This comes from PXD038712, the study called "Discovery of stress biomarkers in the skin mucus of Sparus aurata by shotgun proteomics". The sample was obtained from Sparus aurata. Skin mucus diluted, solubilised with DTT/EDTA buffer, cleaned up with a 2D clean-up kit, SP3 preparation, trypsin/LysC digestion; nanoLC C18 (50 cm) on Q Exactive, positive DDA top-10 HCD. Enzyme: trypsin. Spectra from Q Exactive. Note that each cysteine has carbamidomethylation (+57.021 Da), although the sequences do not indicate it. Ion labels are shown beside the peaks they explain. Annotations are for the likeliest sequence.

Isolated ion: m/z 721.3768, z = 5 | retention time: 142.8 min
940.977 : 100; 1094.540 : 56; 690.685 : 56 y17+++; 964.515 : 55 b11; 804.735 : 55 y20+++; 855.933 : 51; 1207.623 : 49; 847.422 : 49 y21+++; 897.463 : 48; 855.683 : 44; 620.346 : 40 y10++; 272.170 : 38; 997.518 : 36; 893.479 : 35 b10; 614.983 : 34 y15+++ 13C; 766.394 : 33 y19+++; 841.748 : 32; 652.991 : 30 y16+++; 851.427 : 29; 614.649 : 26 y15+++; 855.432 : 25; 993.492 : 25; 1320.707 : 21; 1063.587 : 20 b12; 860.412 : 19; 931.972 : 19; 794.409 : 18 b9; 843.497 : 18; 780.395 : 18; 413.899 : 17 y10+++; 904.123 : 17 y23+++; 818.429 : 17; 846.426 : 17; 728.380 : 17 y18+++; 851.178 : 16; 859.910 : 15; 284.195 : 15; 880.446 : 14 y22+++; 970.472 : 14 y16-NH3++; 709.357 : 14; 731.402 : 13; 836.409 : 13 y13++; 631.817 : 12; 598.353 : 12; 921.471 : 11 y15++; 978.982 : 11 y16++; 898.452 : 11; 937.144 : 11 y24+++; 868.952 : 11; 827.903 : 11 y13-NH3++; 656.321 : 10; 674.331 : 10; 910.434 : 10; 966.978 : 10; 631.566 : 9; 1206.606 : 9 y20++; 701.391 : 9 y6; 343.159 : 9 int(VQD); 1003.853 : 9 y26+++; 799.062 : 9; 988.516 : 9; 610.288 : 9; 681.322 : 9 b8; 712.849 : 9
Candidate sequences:
1. ALSGAGHSLVAVQDNLIDAVWMDRPERPSTQLR (very likely)
Error: +1.5 ppm
Intensity explained: 42%
Backbone bonds with an ion: 15 of 32
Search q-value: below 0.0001
Organism: Sparus aurata
Neutral mass: 3601.848 Da
Another precursor seems to contribute: GILSGTSDLLLTFDEAEVRK, 3+, precursor 722.05. Ions: b3 284.20, y6 731.40, y7 846.43, y8 993.49, y9 1094.54, y10 1207.62, y11 1320.71